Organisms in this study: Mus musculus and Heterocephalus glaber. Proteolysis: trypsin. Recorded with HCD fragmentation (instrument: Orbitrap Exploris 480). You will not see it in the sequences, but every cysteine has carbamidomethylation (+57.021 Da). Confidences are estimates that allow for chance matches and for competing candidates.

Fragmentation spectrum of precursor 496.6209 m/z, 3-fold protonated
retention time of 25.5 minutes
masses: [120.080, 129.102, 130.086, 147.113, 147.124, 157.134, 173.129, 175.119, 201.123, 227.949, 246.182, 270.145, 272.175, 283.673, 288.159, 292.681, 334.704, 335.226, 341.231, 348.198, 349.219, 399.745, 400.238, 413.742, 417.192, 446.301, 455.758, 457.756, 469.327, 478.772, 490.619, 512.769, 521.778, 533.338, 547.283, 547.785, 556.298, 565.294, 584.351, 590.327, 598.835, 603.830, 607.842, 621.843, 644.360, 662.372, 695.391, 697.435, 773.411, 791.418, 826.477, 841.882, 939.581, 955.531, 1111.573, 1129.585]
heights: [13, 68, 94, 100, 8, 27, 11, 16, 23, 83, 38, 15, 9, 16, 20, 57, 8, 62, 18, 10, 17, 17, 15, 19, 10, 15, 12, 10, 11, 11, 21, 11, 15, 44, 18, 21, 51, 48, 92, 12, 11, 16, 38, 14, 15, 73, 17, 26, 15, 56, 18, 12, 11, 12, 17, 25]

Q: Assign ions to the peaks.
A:
- 147.113: y1
- 246.182: y2
- 446.301: y4
- 533.338: y5
- 662.372: y6
- 791.418: y7
- 341.231: b3
- 469.327: b4
- 584.351: b5
- 292.681: b5(2+)
- 697.435: b6
- 349.219: b6(2+)
- 826.477: b7
- 413.742: b7(2+)
- 955.531: b8
- 521.778: b9(2+)
- 1129.585: b10
- 565.294: b10(2+)
- 621.843: b11(2+)
- 129.102: y1-H2O
- 130.086: y1-NH3
- 644.360: y6-H2O
- 773.411: y7-H2O
- 283.673: b5-H2O(2+)
- 512.769: b9-H2O(2+)
- 1111.573: b10-H2O
- 556.298: b10-H2O(2+)
- 157.134: a2
- 490.619: parent-H2O(3+)
- 173.129: int SL-CO
- 201.123: int SL

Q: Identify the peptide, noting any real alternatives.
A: ALRKDIEESSLVK
How sure: confident, 99%

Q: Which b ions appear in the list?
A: b3, b4, b5, b6, b7, b8, b9, b10 and b11.